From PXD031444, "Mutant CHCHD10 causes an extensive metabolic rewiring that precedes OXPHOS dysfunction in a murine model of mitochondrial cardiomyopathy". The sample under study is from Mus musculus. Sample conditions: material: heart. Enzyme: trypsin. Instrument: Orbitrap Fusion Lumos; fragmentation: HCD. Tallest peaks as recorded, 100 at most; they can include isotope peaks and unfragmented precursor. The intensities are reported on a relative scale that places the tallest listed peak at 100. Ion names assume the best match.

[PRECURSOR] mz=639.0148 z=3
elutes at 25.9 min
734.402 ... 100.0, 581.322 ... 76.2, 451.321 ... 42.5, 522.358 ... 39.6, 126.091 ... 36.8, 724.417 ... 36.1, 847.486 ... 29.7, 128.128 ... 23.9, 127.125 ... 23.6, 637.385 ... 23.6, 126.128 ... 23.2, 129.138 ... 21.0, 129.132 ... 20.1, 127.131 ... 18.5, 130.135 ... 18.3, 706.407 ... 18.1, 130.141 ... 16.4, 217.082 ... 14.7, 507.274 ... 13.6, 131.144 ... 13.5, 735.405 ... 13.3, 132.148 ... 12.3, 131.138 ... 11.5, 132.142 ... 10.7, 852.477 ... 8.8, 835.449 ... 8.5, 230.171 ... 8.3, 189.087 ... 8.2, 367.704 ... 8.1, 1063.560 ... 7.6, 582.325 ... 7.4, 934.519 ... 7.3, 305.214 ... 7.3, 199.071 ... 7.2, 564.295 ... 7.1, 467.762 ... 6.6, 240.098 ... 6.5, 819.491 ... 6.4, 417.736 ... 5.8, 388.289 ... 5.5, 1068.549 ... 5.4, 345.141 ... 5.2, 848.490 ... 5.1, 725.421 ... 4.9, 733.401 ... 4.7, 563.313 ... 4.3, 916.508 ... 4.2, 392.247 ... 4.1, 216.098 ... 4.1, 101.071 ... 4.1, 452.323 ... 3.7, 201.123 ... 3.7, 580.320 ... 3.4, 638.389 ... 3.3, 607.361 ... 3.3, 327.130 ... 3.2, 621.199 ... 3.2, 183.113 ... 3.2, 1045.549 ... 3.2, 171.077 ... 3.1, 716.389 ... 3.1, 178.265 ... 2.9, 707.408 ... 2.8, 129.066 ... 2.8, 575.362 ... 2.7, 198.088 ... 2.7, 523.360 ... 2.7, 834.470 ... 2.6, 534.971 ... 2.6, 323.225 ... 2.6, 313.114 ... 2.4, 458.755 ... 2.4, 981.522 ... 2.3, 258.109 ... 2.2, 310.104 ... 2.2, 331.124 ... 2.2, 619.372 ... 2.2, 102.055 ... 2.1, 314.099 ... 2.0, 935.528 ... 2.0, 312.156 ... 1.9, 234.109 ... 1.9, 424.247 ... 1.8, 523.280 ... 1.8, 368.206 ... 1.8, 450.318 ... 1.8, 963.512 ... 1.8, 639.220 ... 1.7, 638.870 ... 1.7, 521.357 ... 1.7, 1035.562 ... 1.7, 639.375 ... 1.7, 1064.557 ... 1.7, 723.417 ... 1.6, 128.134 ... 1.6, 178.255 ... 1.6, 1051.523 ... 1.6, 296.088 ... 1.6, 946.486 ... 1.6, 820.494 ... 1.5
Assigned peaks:
451.321	y1 +K[+304.2071]
522.358	y2 +A
637.385	y3 +D
724.417	y4 +S
852.477	y5 +Q
981.522	y6 +E
1068.549	y7 +S
392.247	b1 +[+304.2071]-S
507.274	b2 +D
564.295	b3 +G
734.402	b4 +K[+42.0106]
367.704	b4++
847.486	b5 +I
424.247	b5++
934.519	b6 +S
467.762	b6++
1063.560	b7 +E
619.372	y3-H2O
706.407	y4-H2O
834.470	y5-H2O
835.449	y5-NH3
417.736	y5-H2O++
963.512	y6-H2O
1051.523	y7-NH3
716.389	b4-H2O
916.508	b6-H2O
458.755	b6-H2O++
1045.549	b7-H2O
523.280	b7-H2O++
819.491	a5
1035.562	a7
183.113	int. IS-H2O
189.087	int. SE-CO
198.088	int. QS-H2O
199.071	int. SE-H2O
201.123	int. IS
216.098	int. QS
217.082	int. SE
240.098	int. EQ-H2O
258.109	int. EQ
313.114	int. QSD-H2O
327.130	int. SEQ-H2O
331.124	int. QSD
345.141	int. SEQ
101.071	Q immonium
102.055	E immonium
126.091	K(ac)-NH3 immonium
305.214	tag ion
126.128	reporter
127.125	reporter
127.131	reporter
128.128	reporter
128.134	reporter
129.132	reporter
129.138	reporter
130.135	reporter
130.141	reporter
131.138	reporter
131.144	reporter
132.142	reporter
132.148	reporter
368.206	b4++ M+1
452.323	y1 M+1
523.360	y2 M+1
638.389	y3 M+1
707.408	y4-H2O M+1
725.421	y4 M+1
735.405	b4 M+1
820.494	a5 M+1
848.490	b5 M+1
935.528	b6 M+1
1064.557	b7 M+1
Best match: [+304.2071]-SDGK[+42.0106]ISEQSDAK[+304.2071] [probable]
Elemental formula: C68[13C]14H137N17[15N]4O30
Calculated mass: 1914.0191 Da
Error: +1.8 ppm
Intensity explained: 83%
Cleavages seen: 11 of 11
From protein: ATP synthase F(1) complex subunit alpha, mitochondrial (Atp5f1a, Q03265)
Organism: Mus musculus
Observed mass: 1914.023 Da